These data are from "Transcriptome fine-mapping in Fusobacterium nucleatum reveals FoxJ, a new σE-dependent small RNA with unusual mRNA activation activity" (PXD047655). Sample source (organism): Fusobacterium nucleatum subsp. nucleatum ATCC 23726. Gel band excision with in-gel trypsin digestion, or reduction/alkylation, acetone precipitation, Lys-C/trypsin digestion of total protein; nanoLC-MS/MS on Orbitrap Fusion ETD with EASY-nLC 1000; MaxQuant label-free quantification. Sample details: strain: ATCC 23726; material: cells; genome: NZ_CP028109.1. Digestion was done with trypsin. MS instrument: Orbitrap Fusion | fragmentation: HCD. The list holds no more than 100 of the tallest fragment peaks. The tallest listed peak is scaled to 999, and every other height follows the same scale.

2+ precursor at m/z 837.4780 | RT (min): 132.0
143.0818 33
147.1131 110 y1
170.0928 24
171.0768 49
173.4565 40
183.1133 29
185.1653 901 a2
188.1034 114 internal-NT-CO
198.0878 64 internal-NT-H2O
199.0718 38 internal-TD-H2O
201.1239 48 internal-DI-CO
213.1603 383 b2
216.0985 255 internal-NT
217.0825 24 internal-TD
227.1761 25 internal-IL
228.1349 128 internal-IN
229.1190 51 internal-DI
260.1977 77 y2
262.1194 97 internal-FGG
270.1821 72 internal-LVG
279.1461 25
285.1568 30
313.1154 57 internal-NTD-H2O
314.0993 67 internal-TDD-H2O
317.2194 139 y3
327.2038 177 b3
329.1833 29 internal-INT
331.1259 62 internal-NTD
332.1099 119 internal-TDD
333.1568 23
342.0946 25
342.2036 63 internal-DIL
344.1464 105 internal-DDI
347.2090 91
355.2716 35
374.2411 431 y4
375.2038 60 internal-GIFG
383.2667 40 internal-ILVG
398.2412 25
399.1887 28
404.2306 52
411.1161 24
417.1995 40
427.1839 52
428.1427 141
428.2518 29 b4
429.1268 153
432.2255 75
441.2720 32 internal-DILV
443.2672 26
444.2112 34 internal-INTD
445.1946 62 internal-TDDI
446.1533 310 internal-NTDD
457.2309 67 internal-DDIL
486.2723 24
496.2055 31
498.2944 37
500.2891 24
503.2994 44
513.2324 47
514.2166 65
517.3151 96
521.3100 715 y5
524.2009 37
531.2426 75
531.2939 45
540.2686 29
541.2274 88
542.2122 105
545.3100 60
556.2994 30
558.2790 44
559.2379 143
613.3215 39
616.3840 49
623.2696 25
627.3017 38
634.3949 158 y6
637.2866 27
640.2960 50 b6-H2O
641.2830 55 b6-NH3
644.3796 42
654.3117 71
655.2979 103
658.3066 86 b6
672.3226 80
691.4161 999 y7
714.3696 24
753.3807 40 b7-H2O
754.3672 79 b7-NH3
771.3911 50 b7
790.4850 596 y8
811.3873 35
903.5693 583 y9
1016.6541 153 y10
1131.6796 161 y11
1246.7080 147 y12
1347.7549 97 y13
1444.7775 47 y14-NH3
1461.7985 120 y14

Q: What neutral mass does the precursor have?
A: 1672.941 Da = 2 × (m/z − 1.00728).

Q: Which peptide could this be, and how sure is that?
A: VINTDDILVGIFGGLK, probability 99%

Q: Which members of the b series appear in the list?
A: b2, b3, b4, b6 and b7.

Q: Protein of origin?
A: DUF5105 domain-containing protein (HMPREF0397_0337, D5RAV2), residues 147 to 162.

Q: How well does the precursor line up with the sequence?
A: The theoretical m/z is 837.4773, which gives an error of +0.9 ppm.